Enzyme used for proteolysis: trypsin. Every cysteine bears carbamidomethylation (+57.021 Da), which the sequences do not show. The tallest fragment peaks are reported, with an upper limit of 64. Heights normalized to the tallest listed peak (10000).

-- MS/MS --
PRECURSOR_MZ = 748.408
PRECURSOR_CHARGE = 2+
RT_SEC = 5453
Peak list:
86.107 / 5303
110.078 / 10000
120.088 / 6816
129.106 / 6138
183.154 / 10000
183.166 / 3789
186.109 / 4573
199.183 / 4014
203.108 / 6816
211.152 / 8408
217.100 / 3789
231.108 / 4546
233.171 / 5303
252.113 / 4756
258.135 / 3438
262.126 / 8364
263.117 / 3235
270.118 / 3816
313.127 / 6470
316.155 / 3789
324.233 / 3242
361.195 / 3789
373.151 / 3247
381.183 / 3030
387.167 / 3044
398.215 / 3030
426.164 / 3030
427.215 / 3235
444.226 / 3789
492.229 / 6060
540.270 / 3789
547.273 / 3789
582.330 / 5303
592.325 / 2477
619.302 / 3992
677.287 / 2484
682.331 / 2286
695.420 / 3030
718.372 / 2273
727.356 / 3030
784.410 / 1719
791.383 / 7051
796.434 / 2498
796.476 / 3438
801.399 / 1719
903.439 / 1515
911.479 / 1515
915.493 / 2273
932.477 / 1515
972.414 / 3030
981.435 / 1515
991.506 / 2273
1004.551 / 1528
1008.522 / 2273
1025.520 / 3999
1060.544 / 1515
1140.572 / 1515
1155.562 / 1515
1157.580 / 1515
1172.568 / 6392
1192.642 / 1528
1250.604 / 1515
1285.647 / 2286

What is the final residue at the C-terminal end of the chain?
Lysine, K.

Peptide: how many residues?
It contains 13 residues.

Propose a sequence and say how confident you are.
#1 LPLFNDTLIANHK: very high

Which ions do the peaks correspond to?
y3+ = 398.22, y5+ = 582.33, y6+ = 695.42, y7+ = 796.48, y8+ = 911.48, y9+ = 1025.52, y10+ = 1172.57, y11+ = 1285.65, b2+ = 211.15, b3+ = 324.23, b7+ = 801.40, y3-NH3+ = 381.18, y9-NH3+ = 1008.52, y10-NH3+ = 1155.56, b6-H2O+ = 682.33, b7-NH3+ = 784.41, a2+ = 183.15